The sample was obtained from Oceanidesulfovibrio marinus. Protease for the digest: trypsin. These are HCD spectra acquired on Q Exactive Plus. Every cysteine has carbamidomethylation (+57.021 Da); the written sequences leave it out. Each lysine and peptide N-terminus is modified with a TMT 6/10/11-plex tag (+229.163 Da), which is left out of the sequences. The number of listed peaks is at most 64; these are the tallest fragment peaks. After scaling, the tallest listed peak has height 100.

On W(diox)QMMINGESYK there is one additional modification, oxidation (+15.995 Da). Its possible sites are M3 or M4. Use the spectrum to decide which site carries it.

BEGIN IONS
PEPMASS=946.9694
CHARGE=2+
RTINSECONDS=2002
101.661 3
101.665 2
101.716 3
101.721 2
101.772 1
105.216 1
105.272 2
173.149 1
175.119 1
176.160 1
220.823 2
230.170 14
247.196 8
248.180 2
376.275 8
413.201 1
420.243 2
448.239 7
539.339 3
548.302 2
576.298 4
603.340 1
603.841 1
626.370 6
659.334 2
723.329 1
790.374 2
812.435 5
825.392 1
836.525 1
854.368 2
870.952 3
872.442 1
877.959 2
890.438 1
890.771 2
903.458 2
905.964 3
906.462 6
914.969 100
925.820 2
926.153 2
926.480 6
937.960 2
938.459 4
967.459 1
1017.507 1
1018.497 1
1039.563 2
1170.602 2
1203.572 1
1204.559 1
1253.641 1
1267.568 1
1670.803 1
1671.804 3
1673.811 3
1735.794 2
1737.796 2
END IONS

Judged by b3 at 723.329 and y8 at 1170.602, the fit is to M3 and not to M4. The site turns out to be M3: W(diox)QM(ox)MINGESYK.

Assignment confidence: highly likely, 90%
Fragment annotation: 230.170 = cleaved tag | 376.275 = y1 | 420.243 = a1 | 448.239 = b1 | 539.339 = y2 | 548.302 = a2 | 576.298 = b2 | 626.370 = y3 | 659.334 = b3-CH4SO | 723.329 = b3 | 790.374 = b4-CH4SO | 812.435 = y5 | 854.368 = b4 | 903.458 = b5-CH4SO | 914.969 = precursor-CH4SO++ | 926.480 = y6 | 937.960 = precursor-H2O++ | 938.459 = precursor-NH3++ | 967.459 = b5 | 1017.507 = b6-CH4SO | 1039.563 = y7 | 1170.602 = y8 | 1203.572 = b8-CH4SO | 1253.641 = y9-CH4SO | 1267.568 = b8